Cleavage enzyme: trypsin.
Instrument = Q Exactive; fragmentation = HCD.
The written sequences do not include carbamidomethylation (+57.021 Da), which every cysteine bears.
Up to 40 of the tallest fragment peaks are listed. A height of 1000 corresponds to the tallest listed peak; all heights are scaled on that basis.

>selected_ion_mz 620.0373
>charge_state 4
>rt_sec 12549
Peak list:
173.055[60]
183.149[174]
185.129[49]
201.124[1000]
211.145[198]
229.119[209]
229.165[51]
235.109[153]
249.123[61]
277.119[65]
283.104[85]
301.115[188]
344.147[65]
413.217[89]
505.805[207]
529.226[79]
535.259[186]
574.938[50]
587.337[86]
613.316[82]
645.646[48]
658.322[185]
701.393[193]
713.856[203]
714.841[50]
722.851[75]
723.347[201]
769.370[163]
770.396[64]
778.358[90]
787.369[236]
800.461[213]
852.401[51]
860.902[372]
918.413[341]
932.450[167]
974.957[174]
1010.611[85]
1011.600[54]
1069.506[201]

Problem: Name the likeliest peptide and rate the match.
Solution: DLDGQLDFEEFVHYLQDHEK - very strong

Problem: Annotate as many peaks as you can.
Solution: internal DG (173.055); a2 (201.124); b2 (229.119); internal FE-CO (249.123); internal FE (277.119); internal DGQ (301.115); b3 (344.147); y3 (413.217); b5 (529.226); y8(2+) (535.259); y10(2+) (658.322); y11(2+) (722.851); y12-H2O(2+) (778.358); y12(2+) (787.369); y13-NH3(2+) (852.401); y13(2+) (860.902); y14(2+) (918.413); y7 (932.450); y15(2+) (974.957); y8 (1069.506)

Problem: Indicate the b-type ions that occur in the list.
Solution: b2, b3 and b5.